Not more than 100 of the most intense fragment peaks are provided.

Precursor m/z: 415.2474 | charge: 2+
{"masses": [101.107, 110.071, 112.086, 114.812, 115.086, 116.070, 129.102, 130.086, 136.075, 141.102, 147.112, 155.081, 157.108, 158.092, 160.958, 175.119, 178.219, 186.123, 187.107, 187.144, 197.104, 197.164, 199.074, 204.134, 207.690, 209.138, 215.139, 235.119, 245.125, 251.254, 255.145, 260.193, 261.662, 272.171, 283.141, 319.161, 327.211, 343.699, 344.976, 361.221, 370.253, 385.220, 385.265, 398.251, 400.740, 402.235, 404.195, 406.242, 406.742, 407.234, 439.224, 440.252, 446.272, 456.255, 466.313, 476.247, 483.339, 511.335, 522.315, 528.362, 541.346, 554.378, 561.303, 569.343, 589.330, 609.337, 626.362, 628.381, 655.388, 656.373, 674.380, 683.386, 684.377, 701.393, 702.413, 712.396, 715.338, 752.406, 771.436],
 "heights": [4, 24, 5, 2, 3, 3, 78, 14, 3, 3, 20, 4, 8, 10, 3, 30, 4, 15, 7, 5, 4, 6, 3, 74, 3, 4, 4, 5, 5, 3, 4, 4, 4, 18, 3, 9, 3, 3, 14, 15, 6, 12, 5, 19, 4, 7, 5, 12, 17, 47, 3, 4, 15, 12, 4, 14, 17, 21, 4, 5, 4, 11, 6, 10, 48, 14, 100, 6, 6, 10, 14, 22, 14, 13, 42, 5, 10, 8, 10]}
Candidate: RGIALDGK - 50% or RGLALDGK - 50%
Measured neutral mass: 828.480 Da
Peak annotations (top candidate): [(147.112, "y(1)"), (204.134, "y(2)"), (319.161, "y(3)"), (327.211, "b(3)"), (398.251, "b(4)"), (511.335, "b(5)"), (626.362, "b(6)"), (683.386, "b(7)"), (129.102, "y(1)-H2O"), (130.086, "y(1)-NH3"), (186.123, "y(2)-H2O"), (187.107, "y(2)-NH3"), (197.104, "b(2)-NH3"), (609.337, "b(6)-NH3"), (370.253, "a(4)"), (483.339, "a(5)"), (655.388, "a(7)"), (406.242, "parent-H2O^2"), (101.107, "immonium K"), (112.086, "immonium R-NH3")]
Probably co-isolated: RLDALSR, charge 2, m/z 415.75; its peaks: y(1) 175.119, b(3) 385.220, y(4) 446.272, b(4) 456.255, b(5) 569.343, b(6) 656.373, y(6) 674.380

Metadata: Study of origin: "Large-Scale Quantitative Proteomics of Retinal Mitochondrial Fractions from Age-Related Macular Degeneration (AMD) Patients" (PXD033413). The sample was obtained from Homo sapiens. Experimental condition: material: retinal pigment epithelium, organelle-enriched fraction; clinical group: no AMD (Minnesota Grading System stage 1). Digestion was done with trypsin. The experiment used Orbitrap Fusion Lumos as its mass spectrometer.